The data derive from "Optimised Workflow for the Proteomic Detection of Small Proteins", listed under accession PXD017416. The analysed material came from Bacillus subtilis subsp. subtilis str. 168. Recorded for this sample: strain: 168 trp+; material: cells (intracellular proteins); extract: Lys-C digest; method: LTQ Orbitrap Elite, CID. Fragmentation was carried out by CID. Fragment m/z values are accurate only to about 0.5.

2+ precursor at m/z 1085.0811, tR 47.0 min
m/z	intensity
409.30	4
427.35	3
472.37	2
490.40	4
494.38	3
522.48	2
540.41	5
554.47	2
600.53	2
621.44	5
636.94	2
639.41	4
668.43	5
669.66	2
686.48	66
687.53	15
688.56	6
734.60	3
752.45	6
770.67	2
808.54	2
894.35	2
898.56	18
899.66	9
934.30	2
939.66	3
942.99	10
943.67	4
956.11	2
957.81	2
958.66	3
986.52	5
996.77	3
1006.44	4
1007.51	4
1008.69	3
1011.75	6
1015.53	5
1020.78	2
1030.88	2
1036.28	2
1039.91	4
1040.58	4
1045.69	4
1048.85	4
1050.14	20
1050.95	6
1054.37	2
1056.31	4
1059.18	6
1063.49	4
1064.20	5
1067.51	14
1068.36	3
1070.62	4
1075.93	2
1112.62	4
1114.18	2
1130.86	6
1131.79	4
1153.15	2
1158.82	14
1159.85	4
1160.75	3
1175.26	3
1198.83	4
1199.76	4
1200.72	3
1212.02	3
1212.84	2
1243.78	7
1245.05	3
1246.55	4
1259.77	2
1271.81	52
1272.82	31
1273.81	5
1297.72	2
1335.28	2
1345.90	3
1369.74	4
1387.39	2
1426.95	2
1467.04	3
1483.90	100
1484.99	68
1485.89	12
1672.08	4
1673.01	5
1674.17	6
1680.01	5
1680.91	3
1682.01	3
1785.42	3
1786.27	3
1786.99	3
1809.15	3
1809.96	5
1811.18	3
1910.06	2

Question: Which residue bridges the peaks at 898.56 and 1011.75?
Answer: It works out to 113.19, which fits leucine or isoleucine (L/I) (residue mass 113.08).

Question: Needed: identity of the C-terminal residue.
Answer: K = lysine.

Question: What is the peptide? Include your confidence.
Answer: [Carbamidomethyl]-VEVIGC[Carbamidomethyl]SRSLLPDPVETLK
Reliability: fairly confident
Also possible: VE[Carbamidomethyl]VIGC[Carbamidomethyl]SRSLLPDPVETLK - doubtful
The fragments leave the site open.

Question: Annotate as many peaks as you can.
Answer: 490.40 -> y(4); 686.48 -> y(6); 898.56 -> y(8); 1011.75 -> y(9); 1672.08 -> y(15); 942.99 -> y(17) 2+; 958.66 -> b(8); 1045.69 -> b(9); 1158.82 -> b(10); 1271.81 -> b(11); 1483.90 -> b(13); 1680.01 -> b(15); 1809.15 -> b(16); 1910.06 -> b(17); 472.37 -> y(4)-H2O; 668.43 -> y(6)-H2O; 1243.78 -> a(11); 687.53 -> y(6) isotope; 899.66 -> y(8) isotope; 1159.85 -> b(10) isotope; 1272.82 -> b(11) isotope; 1484.99 -> b(13) isotope; 1680.91 -> b(15) isotope